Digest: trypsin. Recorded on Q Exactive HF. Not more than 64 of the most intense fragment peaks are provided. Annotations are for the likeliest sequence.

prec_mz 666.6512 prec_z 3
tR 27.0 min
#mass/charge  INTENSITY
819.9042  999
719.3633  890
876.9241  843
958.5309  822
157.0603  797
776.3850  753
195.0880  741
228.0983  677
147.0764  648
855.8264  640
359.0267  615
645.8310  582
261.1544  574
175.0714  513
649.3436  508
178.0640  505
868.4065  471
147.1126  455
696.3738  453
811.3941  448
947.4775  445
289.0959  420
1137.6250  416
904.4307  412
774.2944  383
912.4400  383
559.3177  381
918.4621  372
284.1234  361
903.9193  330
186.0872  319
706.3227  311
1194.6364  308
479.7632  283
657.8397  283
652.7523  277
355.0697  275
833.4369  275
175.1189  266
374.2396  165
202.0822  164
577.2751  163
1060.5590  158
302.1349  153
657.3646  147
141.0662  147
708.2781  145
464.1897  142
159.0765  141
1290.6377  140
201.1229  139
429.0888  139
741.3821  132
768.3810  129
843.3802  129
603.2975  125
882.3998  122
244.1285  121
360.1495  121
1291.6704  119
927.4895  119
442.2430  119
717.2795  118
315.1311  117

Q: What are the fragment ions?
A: y1 (147.1126); y2 (261.1544); y3 (374.2396); y5 (559.3177); y6 (696.3738); y7 (833.4369); y8 (947.4775); y9 (1060.5590); y11 (1290.6377); y11^2 (645.8310); y12^2 (719.3633); y13^2 (776.3850); y14^2 (819.9042); y15^2 (876.9241); y16^2 (912.4400); b2 (175.0714); b4 (360.1495); y2-NH3 (244.1285); y14-NH3^2 (811.3941); y15-NH3^2 (868.4065); y16-NH3^2 (903.9193); b2-H2O (157.0603); b3-H2O (228.0983); a2 (147.0764); int SA-H2O (141.0662); int SA (159.0765); int AN (186.0872); int NS (202.0822)

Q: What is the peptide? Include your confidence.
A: SSANSNFTELNHHNALNK - 0.99
Likely co-fragmented peptide: HGPISVAIDASHK, 2+, precursor 666.36. Ions: b2 (195.0880); y4 (442.2430); y7 (741.3821); y9 (927.4895); y11 (1137.6250); y12 (1194.6364)